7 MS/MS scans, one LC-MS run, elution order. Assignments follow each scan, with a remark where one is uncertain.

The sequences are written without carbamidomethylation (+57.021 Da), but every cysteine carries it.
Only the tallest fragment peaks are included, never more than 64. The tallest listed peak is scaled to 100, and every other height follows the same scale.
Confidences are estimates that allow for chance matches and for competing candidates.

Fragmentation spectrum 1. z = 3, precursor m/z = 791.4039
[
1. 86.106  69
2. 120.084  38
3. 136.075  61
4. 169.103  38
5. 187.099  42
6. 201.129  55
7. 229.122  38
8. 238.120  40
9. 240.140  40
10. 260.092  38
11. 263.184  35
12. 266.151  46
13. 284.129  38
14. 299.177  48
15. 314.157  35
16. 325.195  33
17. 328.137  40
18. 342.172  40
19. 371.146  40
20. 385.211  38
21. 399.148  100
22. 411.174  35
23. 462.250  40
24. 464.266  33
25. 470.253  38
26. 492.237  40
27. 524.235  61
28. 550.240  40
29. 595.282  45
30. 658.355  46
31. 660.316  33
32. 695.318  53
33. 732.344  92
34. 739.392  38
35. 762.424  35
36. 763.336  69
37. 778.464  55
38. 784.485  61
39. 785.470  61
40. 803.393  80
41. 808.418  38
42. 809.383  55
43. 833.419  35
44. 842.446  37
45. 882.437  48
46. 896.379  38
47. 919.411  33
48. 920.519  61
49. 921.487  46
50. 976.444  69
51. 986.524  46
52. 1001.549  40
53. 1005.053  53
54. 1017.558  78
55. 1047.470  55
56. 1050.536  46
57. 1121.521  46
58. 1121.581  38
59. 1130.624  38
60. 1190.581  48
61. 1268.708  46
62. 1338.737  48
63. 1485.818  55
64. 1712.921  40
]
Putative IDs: none found

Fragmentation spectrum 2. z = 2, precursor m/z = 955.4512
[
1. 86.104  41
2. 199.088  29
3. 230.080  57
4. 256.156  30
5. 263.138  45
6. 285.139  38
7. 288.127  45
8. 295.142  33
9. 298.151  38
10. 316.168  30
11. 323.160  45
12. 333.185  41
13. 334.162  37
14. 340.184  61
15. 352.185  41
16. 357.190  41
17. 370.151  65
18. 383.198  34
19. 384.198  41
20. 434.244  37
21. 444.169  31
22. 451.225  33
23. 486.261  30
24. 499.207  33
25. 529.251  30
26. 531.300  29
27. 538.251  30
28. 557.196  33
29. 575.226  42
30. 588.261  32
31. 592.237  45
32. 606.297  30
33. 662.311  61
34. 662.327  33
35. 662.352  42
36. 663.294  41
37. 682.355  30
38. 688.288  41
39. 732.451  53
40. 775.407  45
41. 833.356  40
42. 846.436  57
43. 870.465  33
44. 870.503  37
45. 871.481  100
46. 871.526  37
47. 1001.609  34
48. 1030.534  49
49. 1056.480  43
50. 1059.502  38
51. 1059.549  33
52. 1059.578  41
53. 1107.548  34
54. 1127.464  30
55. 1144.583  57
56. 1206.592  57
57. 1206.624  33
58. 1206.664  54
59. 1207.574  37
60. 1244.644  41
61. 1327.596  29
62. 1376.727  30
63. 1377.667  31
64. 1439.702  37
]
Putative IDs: unidentified

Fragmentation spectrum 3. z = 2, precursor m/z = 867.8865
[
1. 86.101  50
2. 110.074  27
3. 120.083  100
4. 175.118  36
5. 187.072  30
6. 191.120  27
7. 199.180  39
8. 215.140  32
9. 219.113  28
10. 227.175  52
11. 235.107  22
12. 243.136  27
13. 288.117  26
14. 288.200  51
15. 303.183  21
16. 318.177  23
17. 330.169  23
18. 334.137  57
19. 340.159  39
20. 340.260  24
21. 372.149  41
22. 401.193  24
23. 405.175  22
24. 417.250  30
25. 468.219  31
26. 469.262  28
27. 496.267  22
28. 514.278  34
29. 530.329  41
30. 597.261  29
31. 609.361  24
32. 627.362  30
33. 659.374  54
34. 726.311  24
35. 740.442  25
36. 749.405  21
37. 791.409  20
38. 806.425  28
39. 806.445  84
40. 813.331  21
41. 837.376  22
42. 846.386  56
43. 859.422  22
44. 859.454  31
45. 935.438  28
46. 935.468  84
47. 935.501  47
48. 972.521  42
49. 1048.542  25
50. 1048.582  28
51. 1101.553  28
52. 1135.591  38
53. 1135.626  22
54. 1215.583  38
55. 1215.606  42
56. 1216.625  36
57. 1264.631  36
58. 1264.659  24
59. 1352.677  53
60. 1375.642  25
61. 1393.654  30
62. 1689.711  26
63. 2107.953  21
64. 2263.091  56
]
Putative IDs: no confident match

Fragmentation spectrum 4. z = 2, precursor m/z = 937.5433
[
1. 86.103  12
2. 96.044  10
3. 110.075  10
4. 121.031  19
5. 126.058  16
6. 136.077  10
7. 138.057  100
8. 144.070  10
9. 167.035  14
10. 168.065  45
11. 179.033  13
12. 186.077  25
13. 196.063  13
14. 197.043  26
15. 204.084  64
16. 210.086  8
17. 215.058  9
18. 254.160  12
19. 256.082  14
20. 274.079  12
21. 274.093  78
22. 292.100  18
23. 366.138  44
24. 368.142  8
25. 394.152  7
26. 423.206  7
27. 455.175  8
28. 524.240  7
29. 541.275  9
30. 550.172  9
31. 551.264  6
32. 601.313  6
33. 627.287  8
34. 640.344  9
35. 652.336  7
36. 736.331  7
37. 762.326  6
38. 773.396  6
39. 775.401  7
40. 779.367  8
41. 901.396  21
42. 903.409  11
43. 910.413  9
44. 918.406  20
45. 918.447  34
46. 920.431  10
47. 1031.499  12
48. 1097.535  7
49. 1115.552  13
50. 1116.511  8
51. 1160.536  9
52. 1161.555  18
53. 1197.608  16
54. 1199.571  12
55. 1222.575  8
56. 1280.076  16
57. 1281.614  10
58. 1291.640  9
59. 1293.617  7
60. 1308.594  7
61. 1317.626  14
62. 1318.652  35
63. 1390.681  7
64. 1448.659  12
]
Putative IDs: {"RPIKSSELVVLNFPFK": 0.30}
Fragment matches: b2+ 254.160, y5+ 652.336

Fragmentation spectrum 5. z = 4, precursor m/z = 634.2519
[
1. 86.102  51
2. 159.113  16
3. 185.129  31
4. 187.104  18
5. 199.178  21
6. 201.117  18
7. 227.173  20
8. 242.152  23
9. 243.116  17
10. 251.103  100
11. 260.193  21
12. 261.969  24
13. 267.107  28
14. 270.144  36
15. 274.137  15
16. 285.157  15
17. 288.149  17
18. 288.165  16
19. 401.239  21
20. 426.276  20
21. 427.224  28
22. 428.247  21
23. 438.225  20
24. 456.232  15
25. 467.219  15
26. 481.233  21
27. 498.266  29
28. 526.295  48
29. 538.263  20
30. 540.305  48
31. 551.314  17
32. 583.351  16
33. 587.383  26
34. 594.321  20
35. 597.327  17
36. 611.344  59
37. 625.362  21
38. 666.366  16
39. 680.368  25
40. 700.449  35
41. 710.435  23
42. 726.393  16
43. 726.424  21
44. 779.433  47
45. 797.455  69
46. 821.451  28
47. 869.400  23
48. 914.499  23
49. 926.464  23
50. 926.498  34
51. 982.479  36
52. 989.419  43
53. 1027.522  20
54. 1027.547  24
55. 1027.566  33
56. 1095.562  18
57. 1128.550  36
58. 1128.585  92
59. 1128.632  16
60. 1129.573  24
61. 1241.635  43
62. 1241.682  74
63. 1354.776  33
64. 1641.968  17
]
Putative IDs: not identified

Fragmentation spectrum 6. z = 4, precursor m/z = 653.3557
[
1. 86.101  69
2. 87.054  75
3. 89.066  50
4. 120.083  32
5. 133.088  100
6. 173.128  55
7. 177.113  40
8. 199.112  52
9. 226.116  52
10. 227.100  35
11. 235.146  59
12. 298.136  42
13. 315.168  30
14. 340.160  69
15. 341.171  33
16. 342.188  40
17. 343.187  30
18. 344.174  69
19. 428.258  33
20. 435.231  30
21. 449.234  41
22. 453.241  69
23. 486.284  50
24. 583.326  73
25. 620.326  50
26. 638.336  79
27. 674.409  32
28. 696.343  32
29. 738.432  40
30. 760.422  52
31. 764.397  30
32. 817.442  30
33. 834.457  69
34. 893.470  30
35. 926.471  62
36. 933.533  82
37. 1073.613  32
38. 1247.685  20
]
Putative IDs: no peptide assigned

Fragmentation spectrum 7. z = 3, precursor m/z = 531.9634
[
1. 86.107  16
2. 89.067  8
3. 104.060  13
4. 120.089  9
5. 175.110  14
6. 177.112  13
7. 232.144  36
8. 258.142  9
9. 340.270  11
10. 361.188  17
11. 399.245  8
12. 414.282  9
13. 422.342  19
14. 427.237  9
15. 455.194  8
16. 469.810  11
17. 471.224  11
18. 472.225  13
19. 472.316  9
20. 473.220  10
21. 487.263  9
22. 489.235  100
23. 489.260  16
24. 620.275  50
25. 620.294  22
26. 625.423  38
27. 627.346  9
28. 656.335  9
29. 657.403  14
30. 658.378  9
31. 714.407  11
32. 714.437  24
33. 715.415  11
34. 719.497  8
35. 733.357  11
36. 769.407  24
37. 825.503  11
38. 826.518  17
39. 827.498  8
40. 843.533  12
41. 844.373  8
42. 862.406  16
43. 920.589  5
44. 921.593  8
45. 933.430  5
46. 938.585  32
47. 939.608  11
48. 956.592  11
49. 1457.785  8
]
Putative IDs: unknown

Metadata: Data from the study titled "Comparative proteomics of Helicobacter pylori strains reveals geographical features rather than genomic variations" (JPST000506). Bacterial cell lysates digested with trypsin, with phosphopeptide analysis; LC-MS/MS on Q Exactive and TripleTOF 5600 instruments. Sample details: organism: Helicobacter pylori. The protease used was trypsin.